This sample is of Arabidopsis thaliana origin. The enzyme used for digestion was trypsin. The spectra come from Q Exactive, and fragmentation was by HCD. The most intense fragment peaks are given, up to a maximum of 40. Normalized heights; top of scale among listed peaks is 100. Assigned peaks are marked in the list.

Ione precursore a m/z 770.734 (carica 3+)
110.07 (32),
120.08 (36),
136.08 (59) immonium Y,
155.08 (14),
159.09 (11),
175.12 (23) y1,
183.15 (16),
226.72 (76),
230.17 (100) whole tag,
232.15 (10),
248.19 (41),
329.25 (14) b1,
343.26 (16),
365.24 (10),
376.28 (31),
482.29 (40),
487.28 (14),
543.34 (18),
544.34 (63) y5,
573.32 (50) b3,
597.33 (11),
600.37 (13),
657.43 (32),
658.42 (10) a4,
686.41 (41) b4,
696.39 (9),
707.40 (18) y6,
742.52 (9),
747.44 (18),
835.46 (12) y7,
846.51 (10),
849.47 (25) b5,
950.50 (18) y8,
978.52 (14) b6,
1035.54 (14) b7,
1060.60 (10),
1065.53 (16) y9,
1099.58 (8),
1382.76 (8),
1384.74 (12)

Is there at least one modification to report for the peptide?
Yes, namely a TMT 6/10/11-plex tag on the N-terminus and deamidation on N3.

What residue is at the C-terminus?
R, arginine.

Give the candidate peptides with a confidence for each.
1) (tmt)-VEN(deam)LYEGPLDDQYANAIR: 98%

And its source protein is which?
Elongation factor 2 (LOS1, Q9ASR1), residues 351 to 368.

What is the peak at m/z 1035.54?
The peak at m/z 1035.54 is assigned to b7, which represents the first 7 residues (VENLYEG), charge 1+.

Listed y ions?
y1, y5, y6, y7, y8 and y9.

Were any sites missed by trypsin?
There are none.